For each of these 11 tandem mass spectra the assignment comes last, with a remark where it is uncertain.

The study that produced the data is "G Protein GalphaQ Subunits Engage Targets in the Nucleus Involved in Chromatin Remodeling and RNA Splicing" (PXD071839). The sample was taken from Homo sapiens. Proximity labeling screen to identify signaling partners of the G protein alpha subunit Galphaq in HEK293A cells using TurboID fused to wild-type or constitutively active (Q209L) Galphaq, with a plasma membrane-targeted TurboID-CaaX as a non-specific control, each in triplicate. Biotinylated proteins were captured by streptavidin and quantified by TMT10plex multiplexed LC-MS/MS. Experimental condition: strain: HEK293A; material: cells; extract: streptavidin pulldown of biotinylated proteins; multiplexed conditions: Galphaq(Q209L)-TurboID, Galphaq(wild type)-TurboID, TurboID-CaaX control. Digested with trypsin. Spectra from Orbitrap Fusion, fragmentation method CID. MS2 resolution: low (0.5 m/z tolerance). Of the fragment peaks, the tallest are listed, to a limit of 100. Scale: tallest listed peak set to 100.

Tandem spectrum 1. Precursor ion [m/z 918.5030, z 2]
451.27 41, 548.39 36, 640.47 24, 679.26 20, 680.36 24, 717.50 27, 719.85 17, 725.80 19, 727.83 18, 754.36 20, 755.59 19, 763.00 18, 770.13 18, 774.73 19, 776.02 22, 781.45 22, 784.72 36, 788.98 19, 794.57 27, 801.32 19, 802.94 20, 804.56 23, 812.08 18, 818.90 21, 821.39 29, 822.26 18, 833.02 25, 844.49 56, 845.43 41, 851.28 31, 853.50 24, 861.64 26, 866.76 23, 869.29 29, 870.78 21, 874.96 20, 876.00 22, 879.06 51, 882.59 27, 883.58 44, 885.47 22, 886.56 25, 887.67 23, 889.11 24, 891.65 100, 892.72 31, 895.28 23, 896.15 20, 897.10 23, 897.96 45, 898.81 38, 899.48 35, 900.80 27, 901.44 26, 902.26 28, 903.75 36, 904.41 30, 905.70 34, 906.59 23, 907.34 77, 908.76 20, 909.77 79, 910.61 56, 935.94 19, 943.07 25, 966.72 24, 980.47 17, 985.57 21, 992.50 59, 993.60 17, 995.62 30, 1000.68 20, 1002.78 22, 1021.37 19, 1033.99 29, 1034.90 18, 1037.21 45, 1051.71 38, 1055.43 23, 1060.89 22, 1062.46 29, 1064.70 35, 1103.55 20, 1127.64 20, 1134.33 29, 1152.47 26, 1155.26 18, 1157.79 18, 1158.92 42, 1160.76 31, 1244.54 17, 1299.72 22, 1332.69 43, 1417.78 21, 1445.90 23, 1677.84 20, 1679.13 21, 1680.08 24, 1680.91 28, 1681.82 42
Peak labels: no ion series assigned
Sequences that fit: unknown
Neutral mass: 1834.991 Da

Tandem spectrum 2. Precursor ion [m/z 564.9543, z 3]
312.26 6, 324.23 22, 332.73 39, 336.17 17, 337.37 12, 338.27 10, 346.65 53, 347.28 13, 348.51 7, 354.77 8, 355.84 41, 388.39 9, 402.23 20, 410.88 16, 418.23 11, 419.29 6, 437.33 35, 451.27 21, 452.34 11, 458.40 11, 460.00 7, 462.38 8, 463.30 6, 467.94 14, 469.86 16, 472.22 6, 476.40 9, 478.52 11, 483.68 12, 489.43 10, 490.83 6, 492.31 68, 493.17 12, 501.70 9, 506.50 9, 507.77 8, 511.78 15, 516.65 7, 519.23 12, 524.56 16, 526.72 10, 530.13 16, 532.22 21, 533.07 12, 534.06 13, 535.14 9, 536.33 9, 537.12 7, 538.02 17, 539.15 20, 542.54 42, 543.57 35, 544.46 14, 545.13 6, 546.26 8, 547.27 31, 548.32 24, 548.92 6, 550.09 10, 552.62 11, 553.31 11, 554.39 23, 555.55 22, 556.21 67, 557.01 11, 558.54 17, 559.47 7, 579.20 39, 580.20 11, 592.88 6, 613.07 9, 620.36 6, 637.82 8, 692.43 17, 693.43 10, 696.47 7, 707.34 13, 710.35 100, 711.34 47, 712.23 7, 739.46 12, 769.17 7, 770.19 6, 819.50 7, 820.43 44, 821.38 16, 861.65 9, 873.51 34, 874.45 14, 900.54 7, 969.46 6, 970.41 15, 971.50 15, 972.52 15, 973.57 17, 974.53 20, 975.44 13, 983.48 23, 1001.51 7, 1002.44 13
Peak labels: {"312.26": "y2", "542.54": "y4", "710.35": "y6", "355.84": "y6 2+", "873.51": "y7", "1001.51": "y8", "579.20": "b2", "692.43": "b3", "820.43": "b4", "983.48": "b5", "492.31": "b5 2+", "437.33": "y7 2+ or a1", "580.20": "b2 isotope", "711.34": "y6 isotope", "821.38": "b4 isotope", "874.45": "y7 isotope"}
Sequences that fit:
* (tmtpro)-C(cam)NIQYPATEHR (prob. 0.80)
* another sequence or form (prob. 0.20)
Neutral mass: 1691.841 Da

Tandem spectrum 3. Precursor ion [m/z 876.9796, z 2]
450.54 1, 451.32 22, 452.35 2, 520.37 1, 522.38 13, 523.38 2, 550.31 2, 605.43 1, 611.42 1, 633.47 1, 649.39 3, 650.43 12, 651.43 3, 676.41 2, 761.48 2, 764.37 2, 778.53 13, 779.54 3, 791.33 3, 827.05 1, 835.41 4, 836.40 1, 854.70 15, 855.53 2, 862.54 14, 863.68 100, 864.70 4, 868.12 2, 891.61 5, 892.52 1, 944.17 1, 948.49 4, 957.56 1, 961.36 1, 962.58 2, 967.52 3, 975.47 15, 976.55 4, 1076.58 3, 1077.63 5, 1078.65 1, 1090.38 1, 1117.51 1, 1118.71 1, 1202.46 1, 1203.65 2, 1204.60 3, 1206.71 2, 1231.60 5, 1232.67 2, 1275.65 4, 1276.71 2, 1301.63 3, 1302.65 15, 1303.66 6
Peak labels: {"451.32": "y1", "962.58": "y5", "1077.63": "y6", "676.41": "b3", "791.33": "b4", "1302.65": "b8", "1301.63": "y8-H2O", "868.12": "prec-H2O 2+", "452.35": "y1 isotope", "1078.65": "y6 isotope", "1303.66": "b8 isotope"}
Sequences that fit:
* (tmtpro)-ELEDTLHC(cam)K(tmtpro) (prob. 0.70)
* another sequence or form (prob. 0.30)
Neutral mass: 1751.945 Da

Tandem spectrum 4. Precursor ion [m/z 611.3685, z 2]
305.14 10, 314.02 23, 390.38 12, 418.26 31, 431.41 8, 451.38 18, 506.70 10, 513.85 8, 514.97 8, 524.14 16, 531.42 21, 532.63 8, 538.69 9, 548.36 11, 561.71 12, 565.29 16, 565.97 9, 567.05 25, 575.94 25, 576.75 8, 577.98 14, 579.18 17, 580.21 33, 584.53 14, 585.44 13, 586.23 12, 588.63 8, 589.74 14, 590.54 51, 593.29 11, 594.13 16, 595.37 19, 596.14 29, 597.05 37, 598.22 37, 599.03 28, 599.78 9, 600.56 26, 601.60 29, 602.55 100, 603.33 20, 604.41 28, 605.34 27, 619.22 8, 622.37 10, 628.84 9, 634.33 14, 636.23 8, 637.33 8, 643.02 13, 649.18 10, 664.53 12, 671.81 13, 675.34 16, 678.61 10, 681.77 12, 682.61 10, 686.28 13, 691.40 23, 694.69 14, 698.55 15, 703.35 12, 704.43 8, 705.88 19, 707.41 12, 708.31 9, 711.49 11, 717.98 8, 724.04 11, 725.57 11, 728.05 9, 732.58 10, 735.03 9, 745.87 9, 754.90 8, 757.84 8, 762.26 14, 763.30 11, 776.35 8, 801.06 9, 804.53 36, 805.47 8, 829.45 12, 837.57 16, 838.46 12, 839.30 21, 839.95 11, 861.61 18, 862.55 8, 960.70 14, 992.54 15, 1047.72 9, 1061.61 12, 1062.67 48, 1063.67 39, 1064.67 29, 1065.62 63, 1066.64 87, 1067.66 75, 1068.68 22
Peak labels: {"604.41": "y5", "691.40": "y6", "804.53": "y7", "418.26": "b1", "531.42": "b2", "861.61": "b5", "960.70": "b6", "1047.72": "b7", "600.56": "b3-H2O", "390.38": "a1", "590.54": "a3", "602.55": "prec-H2O 2+", "805.47": "y7 isotope", "862.55": "b5 isotope"}
Sequences that fit:
* (tmtpro)-LISGWVSR (prob. 0.90)
Molecular formula: C50[13C]7H93N13[15N]2O14
Precursor error: +1.8 ppm
Neutral mass: 1220.722 Da

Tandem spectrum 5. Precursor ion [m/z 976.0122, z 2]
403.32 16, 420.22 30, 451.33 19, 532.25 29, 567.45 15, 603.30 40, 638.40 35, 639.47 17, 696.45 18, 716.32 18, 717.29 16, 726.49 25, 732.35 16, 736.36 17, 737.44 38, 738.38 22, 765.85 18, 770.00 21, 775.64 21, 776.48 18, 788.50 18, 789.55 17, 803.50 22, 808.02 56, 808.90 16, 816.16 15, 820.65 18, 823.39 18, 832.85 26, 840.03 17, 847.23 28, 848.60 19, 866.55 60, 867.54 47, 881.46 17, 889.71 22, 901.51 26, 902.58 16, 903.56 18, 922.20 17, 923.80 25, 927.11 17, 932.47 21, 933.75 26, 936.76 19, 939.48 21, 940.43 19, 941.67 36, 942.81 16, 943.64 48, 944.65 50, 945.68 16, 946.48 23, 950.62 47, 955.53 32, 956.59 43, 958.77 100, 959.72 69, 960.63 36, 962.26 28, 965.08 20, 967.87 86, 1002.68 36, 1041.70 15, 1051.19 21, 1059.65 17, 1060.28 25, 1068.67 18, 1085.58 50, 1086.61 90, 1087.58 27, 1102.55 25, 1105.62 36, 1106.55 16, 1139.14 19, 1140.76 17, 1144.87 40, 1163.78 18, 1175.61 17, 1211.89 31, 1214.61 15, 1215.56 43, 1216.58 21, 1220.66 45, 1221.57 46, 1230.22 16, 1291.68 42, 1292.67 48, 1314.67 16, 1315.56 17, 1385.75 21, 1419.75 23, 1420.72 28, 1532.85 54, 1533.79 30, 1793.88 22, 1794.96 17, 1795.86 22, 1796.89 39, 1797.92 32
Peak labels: {"788.50": "y7", "1085.58": "y10", "1214.61": "y11", "420.22": "b1", "567.45": "b2", "638.40": "b3", "737.44": "b4", "866.55": "b5", "1163.78": "b8", "848.60": "b5-H2O", "967.87": "prec-NH3 2+", "639.47": "b3 isotope", "738.38": "b4 isotope"}
Sequences that fit:
* (tmtpro)-DFAVEPAENVSEALR (prob. 0.50)
* another sequence or form (prob. 0.50)
Neutral mass: 1950.010 Da

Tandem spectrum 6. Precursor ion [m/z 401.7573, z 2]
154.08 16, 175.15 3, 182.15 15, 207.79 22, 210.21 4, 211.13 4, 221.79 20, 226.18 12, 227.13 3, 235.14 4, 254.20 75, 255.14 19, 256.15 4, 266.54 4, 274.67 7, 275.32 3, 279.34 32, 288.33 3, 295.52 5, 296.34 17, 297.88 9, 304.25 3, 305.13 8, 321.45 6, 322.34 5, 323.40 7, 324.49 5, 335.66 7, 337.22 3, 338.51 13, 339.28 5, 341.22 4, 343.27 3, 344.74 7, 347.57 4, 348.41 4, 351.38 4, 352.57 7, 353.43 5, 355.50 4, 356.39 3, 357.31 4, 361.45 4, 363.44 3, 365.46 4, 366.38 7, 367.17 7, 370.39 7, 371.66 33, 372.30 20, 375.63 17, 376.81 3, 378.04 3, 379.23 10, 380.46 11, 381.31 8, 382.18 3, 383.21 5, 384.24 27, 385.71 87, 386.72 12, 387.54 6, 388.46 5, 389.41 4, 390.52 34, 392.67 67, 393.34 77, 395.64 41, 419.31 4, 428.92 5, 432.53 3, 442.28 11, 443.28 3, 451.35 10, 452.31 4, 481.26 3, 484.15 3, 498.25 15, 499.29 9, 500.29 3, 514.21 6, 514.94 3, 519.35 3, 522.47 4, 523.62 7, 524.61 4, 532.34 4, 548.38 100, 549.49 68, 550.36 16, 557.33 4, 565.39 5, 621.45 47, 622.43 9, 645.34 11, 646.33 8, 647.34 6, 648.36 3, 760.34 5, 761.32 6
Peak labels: no ion series assigned
Sequences that fit: no reliable match
Neutral mass: 801.500 Da

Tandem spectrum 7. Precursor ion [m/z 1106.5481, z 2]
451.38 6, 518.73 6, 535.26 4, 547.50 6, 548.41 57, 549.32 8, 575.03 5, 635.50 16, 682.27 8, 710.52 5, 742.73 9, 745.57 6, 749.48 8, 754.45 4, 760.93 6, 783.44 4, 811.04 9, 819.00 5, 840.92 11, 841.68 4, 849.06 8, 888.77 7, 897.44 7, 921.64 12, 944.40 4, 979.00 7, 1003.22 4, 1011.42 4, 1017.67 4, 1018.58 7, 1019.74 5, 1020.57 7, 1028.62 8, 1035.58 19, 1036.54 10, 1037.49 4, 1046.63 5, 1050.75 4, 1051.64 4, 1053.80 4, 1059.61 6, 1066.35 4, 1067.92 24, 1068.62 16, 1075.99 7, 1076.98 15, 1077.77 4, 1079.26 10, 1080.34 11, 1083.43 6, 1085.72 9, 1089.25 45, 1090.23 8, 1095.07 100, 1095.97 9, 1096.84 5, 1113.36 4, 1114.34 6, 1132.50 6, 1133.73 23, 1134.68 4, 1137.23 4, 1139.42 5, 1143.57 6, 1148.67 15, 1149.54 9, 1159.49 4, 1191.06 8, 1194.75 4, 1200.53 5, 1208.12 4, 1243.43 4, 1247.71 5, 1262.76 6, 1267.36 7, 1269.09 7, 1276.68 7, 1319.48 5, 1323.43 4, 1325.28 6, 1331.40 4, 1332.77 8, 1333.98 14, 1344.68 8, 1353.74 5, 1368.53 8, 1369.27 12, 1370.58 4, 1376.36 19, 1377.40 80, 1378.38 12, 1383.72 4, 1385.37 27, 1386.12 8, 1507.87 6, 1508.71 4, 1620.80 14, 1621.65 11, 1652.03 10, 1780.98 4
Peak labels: no ion series assigned
Sequences that fit: none found
Neutral mass: 2211.082 Da

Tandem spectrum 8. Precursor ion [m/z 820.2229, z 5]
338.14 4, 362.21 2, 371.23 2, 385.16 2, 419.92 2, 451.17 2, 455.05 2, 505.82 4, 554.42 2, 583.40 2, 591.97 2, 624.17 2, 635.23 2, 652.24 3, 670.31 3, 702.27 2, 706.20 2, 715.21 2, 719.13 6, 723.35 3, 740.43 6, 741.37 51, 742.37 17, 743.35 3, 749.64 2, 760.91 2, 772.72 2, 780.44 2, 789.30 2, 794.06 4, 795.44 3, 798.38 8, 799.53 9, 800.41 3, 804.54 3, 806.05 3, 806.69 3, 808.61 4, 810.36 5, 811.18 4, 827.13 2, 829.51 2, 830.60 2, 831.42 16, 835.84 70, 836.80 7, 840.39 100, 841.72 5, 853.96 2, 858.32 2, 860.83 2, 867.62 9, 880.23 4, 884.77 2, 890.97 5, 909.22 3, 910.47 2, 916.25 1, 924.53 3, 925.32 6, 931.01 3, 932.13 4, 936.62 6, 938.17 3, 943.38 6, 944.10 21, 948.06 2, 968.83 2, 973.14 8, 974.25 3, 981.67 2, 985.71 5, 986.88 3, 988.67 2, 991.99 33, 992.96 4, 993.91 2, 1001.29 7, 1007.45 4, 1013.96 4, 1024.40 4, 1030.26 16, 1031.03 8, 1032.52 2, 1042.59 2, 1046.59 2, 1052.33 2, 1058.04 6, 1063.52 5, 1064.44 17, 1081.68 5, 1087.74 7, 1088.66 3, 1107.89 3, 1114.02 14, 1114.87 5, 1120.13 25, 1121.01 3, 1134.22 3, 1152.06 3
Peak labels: no ion series assigned
Sequences that fit: unidentified
Neutral mass: 4096.078 Da

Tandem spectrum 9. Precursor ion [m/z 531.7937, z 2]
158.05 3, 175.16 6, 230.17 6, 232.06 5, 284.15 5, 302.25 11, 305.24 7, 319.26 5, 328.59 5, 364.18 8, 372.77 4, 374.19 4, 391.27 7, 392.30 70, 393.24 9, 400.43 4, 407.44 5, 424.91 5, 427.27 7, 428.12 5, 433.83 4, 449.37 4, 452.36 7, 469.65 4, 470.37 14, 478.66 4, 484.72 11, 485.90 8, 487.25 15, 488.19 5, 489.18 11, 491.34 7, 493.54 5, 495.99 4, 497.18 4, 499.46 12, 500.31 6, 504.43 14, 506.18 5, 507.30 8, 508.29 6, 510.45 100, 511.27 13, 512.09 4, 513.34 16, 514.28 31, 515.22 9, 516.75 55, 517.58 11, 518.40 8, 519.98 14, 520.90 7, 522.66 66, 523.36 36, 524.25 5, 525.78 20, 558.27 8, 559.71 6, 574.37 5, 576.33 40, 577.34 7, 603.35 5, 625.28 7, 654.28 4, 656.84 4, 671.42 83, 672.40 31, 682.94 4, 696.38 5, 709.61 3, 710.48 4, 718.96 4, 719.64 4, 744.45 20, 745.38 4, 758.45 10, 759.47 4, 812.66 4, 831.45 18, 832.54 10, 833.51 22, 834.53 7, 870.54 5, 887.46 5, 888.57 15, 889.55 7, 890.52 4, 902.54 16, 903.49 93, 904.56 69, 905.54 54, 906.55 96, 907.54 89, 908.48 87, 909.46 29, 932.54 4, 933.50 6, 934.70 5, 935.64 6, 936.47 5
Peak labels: {"175.16": "y1", "319.26": "y3", "487.25": "y5", "574.37": "y6", "671.42": "y7", "392.30": "b1", "489.18": "b2", "576.33": "b3", "744.45": "b5", "831.45": "b6", "888.57": "b7", "302.25": "y3-NH3", "558.27": "b3-H2O", "870.54": "b7-H2O", "364.18": "a1", "522.66": "prec-H2O 2+", "393.24": "b1 isotope", "488.19": "y5 isotope", "577.34": "b3 isotope", "672.40": "y7 isotope", "745.38": "b5 isotope", "832.54": "b6 isotope", "889.55": "b7 isotope"}
Sequences that fit:
* (tmtpro)-SPSPASGR (prob. 0.80)
* another sequence or form (prob. 0.20)
Neutral mass: 1061.573 Da

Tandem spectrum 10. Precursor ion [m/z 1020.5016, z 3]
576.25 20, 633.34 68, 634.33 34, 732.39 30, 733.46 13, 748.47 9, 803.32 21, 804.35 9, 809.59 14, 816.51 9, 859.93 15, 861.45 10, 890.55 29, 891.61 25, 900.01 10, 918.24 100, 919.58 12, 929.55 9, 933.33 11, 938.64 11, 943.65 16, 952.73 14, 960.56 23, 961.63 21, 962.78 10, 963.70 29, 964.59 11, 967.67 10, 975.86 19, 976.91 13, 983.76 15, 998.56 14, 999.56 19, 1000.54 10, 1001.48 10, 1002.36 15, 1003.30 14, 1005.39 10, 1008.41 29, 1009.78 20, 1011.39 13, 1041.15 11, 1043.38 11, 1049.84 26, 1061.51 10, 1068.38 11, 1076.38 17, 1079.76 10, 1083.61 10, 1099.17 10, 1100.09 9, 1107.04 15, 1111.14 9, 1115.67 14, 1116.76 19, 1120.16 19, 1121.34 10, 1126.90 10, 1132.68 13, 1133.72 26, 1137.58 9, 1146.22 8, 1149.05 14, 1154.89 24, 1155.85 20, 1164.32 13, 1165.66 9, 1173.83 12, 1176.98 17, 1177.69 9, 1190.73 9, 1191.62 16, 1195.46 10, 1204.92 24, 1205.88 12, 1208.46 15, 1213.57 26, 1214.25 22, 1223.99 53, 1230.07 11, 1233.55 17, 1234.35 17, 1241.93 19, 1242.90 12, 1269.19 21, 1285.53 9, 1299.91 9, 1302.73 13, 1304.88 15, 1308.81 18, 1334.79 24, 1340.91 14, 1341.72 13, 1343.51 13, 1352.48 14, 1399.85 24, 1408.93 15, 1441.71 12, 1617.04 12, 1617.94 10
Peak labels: no ion series assigned
Sequences that fit: no reliable match
Neutral mass: 3058.483 Da

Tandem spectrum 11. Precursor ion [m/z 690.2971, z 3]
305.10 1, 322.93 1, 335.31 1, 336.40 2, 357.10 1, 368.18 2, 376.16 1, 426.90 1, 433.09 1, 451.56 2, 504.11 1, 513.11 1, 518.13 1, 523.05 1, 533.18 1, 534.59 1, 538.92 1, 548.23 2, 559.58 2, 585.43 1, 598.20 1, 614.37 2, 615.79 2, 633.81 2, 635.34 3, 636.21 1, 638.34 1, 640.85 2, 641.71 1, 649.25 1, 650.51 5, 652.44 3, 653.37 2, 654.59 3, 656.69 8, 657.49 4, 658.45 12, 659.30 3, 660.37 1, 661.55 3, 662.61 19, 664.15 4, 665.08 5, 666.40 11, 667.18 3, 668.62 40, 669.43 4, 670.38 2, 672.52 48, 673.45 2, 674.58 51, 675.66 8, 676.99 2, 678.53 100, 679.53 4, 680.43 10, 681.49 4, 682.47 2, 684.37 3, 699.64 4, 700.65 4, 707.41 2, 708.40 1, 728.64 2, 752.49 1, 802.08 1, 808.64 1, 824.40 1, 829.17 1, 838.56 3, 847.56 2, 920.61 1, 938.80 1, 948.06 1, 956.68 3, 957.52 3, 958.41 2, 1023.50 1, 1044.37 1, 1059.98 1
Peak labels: no ion series assigned
Sequences that fit: unidentified
Neutral mass: 2067.869 Da